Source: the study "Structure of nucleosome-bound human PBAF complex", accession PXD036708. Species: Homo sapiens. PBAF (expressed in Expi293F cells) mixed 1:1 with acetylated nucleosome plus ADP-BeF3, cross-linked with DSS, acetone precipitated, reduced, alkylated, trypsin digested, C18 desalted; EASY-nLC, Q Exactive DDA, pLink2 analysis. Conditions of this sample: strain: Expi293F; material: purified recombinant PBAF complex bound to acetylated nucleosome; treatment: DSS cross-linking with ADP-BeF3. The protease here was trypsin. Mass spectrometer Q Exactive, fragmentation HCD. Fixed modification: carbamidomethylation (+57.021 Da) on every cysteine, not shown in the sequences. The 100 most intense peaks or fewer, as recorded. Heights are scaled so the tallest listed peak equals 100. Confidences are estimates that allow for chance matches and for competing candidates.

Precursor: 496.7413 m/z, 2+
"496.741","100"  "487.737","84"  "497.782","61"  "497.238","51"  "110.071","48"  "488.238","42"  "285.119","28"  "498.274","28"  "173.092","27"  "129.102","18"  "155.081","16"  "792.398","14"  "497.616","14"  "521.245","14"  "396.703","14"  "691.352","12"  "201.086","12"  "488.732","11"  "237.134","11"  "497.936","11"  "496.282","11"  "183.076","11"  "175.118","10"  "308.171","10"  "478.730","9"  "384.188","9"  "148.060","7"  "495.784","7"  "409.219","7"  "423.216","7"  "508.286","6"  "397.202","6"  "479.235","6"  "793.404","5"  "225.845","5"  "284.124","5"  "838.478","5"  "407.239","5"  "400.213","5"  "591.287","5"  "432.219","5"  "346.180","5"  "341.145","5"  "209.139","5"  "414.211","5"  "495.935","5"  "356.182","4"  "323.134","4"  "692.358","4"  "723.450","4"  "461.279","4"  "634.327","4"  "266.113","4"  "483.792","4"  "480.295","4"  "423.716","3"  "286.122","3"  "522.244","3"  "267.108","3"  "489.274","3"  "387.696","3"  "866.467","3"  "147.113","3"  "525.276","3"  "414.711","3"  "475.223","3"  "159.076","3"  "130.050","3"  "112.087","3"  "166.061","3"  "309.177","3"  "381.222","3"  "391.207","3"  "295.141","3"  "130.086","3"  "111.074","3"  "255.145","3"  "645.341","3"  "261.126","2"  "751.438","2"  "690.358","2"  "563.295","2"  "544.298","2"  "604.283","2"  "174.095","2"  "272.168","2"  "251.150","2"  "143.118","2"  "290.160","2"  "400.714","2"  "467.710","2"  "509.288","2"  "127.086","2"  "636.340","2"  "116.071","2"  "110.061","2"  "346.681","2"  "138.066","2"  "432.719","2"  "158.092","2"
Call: EATGLHVHE (confidence 99%)
Modifications: none
Theoretical neutral mass: 991.4723 Da
Mass error: -4.3 ppm
Matched intensity: 65%
Backbone bonds with an ion: 8 of 8
Precursor neutral mass: 991.468 Da
Assignments: 496.741: precursor²⁺; 487.737: precursor-H2O²⁺; 497.238: precursor²⁺ isotope; 110.071: H immonium; 488.238: precursor-H2O²⁺ isotope; 285.119: y2; 173.092: a2; 792.398: y7; 521.245: y4; 396.703: y7²⁺; 691.352: y6; 201.086: b2; 237.134: HV internal; 183.076: b2-H2O; 308.171: GLH internal; 384.188: y3; 148.060: y1; 409.219: TGLH internal; 423.216: b8²⁺; 397.202: y7²⁺ isotope; 793.404: y7 isotope; 284.124: b3-H2O; 407.239: GLHV internal; 591.287: b6-H2O; 432.219: y8²⁺; 346.180: y6²⁺; 341.145: b4-H2O; 209.139: HV-CO internal; 414.211: b8-H2O²⁺; 692.358: y6 isotope; 634.327: y5; 423.716: b8²⁺ isotope; 286.122: y2 isotope; 522.244: y4 isotope; 267.108: y2-H2O; 387.696: y7-H2O²⁺; 414.711: b8-H2O²⁺ isotope; 159.076: TG internal; 130.050: y1-H2O; 309.177: GLH internal isotope; 111.074: H immonium isotope; 261.126: y4²⁺; 690.358: b7-H2O; 174.095: a2 isotope; 251.150: LH internal; 346.681: y6²⁺ isotope; 432.719: y8²⁺ isotope